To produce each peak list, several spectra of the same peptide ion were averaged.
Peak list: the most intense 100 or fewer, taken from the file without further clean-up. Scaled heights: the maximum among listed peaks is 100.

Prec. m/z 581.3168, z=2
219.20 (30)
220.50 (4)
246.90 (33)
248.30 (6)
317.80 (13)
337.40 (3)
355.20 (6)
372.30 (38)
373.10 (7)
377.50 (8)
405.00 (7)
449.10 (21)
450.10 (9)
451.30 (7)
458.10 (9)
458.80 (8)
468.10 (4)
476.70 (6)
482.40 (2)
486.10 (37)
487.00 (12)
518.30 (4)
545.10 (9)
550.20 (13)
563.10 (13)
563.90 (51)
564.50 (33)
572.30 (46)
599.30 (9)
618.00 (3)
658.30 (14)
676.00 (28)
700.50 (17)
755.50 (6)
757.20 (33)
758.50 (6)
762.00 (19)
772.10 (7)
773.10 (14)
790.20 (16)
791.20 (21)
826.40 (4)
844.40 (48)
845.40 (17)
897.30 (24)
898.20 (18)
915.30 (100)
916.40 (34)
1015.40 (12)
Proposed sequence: FVASGTLNPQK - high
Modified residues: none; Calculated monoisotopic mass: 1160.6190 Da; Explained intensity: 69%; From protein: L-asparaginase 2 (ansB, P00805); Protein's organism: Escherichia coli
Annotated peaks:
b2: 246.90
b3: 317.80
y3-NH3: 355.20
y3: 372.30
y3 isotope: 373.10
b4: 405.00
y9-H2O++: 449.10
y9++: 458.10
y4-H2O: 468.10
y4: 486.10
y4 isotope: 487.00
b6-H2O: 545.10
b6: 563.10
prec-H2O++: 572.30
y5: 599.30
b7-H2O: 658.30
b7: 676.00
y7: 757.20
b8-H2O: 772.10
b8-NH3: 773.10
b8: 790.20
y8-H2O: 826.40
y8: 844.40
y8 isotope: 845.40
y9-H2O: 897.30
y9: 915.30
y9 isotope: 916.40
b10: 1015.40

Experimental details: The biological material was derived from Escherichia coli. Ion dissociation was performed by CID. Fragment masses are of low resolution, good to about 0.5 m/z.